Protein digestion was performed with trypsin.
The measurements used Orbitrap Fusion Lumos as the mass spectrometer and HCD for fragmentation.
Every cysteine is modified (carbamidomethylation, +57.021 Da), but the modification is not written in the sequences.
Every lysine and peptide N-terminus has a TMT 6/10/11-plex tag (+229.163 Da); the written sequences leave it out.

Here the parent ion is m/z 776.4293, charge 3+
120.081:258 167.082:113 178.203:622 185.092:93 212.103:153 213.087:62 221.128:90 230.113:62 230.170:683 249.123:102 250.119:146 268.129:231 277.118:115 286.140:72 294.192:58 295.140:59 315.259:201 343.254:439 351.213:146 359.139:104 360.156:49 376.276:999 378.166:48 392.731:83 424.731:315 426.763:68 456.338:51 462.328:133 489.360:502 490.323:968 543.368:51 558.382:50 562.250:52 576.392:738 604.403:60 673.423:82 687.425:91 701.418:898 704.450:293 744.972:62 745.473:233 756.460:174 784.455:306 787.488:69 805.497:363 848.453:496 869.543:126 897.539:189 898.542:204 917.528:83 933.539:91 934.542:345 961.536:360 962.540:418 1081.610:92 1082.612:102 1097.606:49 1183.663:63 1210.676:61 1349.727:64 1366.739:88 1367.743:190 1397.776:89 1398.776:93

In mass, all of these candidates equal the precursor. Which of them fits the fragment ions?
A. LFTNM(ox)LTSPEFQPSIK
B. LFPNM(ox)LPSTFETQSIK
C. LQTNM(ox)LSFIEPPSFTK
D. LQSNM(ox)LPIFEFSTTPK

B, namely LFPNM(ox)LPSTFETQSIK.

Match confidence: very high, 99%
Fragment ions: 120.081 [imm. F], 167.082 [int(PS-18)], 185.092 [int(PS)], 212.103 [int(PN)], 221.128 [int(TF-28)], 230.113 [int(TQ)], 230.170 [intact tag], 249.123 [int(TF)], 268.129 [int(PST-18)], 277.118 [int(FE)], 286.140 [int(PST)], 315.259 [a1], 343.254 [b1], 359.139 [int(PNM(ox))], 360.156 [int(TFE-18)], 376.276 [y1], 378.166 [int(TFE)], 462.328 [a2], 489.360 [y2], 490.323 [b2], 558.382 [y3-18], 562.250 [int(PSTFE)], 576.392 [y3], 673.423 [a4], 687.425 [y4-17], 701.418 [b4], 704.450 [y4], 784.455 [b5-64], 787.488 [y5-18], 805.497 [y5], 848.453 [b5], 897.539 [b6-64], 898.542 [b6-64 isotope], 933.539 [a6], 934.542 [y6], 961.536 [b6], 962.540 [b6 isotope], 1081.610 [y7], 1082.612 [y7 isotope], 1366.739 [y10]